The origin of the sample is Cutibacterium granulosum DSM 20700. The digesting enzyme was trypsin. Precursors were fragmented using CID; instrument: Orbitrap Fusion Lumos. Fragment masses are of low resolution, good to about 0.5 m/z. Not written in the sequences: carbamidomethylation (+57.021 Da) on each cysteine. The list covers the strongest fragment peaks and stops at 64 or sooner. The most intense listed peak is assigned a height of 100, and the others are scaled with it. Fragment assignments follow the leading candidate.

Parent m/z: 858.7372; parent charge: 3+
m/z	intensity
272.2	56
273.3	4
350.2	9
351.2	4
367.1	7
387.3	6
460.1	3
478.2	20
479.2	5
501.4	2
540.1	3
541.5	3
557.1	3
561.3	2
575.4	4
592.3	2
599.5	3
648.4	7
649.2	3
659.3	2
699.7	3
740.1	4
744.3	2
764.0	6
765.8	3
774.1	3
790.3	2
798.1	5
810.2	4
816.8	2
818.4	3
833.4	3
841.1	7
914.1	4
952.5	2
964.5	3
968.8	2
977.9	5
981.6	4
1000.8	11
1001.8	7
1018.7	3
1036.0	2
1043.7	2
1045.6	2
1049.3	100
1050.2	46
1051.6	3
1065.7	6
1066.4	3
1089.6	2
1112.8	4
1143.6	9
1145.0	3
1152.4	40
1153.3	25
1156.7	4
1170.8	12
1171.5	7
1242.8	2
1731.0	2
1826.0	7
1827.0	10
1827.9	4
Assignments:
ion	m/z
y2	272.2
b3	350.2
y3	387.3
b4	478.2
b4 M+1	479.2
y4	501.4
b5	575.4
y5	648.4
y5 M+1	649.2
y12++	740.1
b9	981.6
y17++	1000.8
y18++ or y8	1049.3
b20++	1152.4
y20++	1170.8
Likeliest peptide: SFDQPPPVIDKDGEWSQFNDPR (prob. 0.99)
Modifications: none; Formula: C115H164N30O38; Precursor mass error: +2.9 ppm; Intensity explained: 53%; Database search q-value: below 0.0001; Protein: 2,3-bisphosphoglycerate-dependent phosphoglycerate mutase (gpmA, A0A9X5LT31); Location: 117-138; Measured neutral mass: 2573.190 Da